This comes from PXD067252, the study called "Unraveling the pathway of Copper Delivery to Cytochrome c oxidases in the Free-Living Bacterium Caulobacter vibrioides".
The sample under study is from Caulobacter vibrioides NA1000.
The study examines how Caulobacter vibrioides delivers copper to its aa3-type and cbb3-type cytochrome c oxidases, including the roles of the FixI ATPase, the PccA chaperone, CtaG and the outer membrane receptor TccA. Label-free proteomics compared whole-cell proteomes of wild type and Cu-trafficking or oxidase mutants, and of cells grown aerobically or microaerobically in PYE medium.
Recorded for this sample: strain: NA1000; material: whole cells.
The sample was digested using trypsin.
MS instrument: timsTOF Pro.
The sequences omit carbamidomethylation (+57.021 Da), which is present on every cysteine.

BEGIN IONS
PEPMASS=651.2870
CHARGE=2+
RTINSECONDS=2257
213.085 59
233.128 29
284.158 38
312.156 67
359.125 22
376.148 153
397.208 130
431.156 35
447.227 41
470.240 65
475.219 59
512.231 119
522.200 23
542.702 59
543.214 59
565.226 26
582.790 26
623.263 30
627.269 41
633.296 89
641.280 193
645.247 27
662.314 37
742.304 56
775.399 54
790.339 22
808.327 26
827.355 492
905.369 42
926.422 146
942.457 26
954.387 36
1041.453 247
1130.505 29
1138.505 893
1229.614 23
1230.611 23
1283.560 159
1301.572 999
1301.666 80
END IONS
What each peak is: y3 at 397.208, y4 at 512.231, y5 at 641.280, y6 at 827.355, y7 at 926.422, y8 at 1041.453, y9 at 1138.505, b3 at 376.148, b4 at 475.219, b6 at 790.339, b7 at 905.369, y5-H2O at 623.263, a2 at 233.128, a4 at 447.227, precursor at 1301.572, internal-PD at 213.085, internal-PDV at 312.156, internal-WED at 431.156, internal-PDVWED at 742.304
Possible identities:
1. YPDVWEDYSK: 0.99
Mods: none | Chemical formula: C61H80N12O20 | Theoretical neutral mass: 1300.5612 Da | Mass error: -1.3 ppm | Matched intensity: 80% | Source protein: Zinc metalloprotease (CCNA_03619, A0A0H3CCN8) | Measured neutral mass: 1300.559 Da | Termini: one end was not made by the enzyme | Residues whose order the peaks leave open: Y8-K10